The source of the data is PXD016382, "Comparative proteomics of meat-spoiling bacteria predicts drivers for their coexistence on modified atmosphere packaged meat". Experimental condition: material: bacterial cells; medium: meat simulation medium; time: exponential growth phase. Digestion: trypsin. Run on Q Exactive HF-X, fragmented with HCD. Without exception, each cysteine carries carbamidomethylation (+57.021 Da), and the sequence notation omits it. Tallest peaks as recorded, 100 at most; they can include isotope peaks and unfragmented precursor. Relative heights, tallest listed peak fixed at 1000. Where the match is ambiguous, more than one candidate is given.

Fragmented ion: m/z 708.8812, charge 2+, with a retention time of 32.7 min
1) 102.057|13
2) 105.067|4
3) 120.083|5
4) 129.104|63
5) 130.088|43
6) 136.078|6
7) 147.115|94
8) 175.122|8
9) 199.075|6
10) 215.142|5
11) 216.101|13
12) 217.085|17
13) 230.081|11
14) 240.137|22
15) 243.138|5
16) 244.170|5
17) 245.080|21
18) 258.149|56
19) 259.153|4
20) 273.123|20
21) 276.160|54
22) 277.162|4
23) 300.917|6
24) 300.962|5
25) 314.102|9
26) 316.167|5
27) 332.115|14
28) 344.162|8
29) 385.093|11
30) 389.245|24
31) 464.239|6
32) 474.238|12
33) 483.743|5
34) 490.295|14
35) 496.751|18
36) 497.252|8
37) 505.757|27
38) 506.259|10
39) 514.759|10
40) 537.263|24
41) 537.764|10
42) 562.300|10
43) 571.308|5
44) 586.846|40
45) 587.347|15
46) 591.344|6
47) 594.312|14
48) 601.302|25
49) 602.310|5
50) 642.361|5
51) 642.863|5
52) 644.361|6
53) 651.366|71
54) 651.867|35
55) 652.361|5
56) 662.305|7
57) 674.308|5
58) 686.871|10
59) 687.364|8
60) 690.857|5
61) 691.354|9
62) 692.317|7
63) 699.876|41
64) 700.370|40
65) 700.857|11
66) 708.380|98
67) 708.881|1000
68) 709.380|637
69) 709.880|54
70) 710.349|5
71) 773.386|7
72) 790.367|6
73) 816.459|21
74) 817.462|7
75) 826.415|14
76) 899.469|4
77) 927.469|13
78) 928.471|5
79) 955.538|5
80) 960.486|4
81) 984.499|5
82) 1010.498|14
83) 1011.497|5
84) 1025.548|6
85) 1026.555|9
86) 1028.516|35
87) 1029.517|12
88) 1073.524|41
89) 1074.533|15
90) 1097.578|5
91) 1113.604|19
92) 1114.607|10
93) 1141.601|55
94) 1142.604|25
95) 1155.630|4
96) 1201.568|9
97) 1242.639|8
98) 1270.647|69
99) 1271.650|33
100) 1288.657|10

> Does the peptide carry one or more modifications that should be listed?
Modifications to report: none.

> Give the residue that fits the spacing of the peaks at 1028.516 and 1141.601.
Between the peaks lies a gap of 113.085, matching leucine or isoleucine (L/I), for which the residue mass is 113.084.

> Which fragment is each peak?
m/z 147.115: y1
m/z 276.160: y2
m/z 389.245: y3
m/z 490.295: y4
m/z 591.344: y5
m/z 816.459: y7
m/z 586.846: y10++
m/z 651.366: y11++
m/z 245.080: b2
m/z 332.115: b3
m/z 601.302: b5
m/z 826.415: b7
m/z 927.469: b8
m/z 464.239: b8++
m/z 1028.516: b9
m/z 514.759: b9++
m/z 1141.601: b10
m/z 571.308: b10++
m/z 1270.647: b11
m/z 129.104: y1-H2O
m/z 130.088: y1-NH3
m/z 258.149: y2-H2O
m/z 955.538: y8-NH3
m/z 642.361: y11-H2O++
m/z 314.102: b3-H2O
m/z 1010.498: b9-H2O
m/z 505.757: b9-H2O++
m/z 562.300: b10-H2O++
m/z 217.085: a2
m/z 899.469: a8
m/z 1113.604: a10
m/z 699.876: p-H2O++
m/z 708.881: p++
m/z 215.142: int. TL
m/z 243.138: int. LE
m/z 102.057: imm(E)
m/z 259.153: y2-H2O isotope
m/z 277.162: y2 isotope
m/z 506.259: b9-H2O++ isotope
m/z 587.347: y10++ isotope
m/z 602.310: b5 isotope
m/z 642.863: y11-H2O++ isotope
m/z 651.867: y11++ isotope
m/z 709.380: p++ isotope
m/z 709.880: p++ 2nd isotope
m/z 817.462: y7 isotope
m/z 928.471: b8 isotope
m/z 1011.497: b9-H2O isotope
m/z 1029.517: b9 isotope
m/z 1114.607: a10 isotope
m/z 1142.604: b10 isotope
m/z 1271.650: b11 isotope

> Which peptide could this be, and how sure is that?
DESIRPQTTLEK
Assignment confidence: 99%